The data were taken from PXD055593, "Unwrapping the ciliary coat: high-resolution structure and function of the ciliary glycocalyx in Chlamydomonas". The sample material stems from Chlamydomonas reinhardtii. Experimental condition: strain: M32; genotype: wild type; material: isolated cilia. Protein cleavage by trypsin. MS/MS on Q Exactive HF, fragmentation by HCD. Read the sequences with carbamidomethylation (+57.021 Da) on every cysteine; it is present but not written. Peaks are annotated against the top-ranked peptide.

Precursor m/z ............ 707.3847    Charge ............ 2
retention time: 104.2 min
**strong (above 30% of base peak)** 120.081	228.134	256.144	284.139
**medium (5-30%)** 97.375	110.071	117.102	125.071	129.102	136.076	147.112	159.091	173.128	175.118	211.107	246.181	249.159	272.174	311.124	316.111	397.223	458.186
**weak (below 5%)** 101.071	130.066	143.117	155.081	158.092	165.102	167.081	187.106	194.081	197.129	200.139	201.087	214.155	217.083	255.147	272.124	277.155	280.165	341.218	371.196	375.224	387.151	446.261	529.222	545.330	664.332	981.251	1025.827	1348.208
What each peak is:
147.112: y1 +K
246.181: y2 +V
375.224: y3 +E
446.261: y4 +A
545.330: y5 +V
228.134: b2 +VQ
341.218: b3 +I
129.102: y1-H2O
211.107: b2-NH3
200.139: a2
101.071: Imm-Q
Potential peptides:
* VQIADAEAAVAEVK	99%
Formula: C61H104N16O22
Error: +2.6 ppm
Observed mass: 1412.755 Da
Residues the ladder does not order: V1-Q2, A4-A9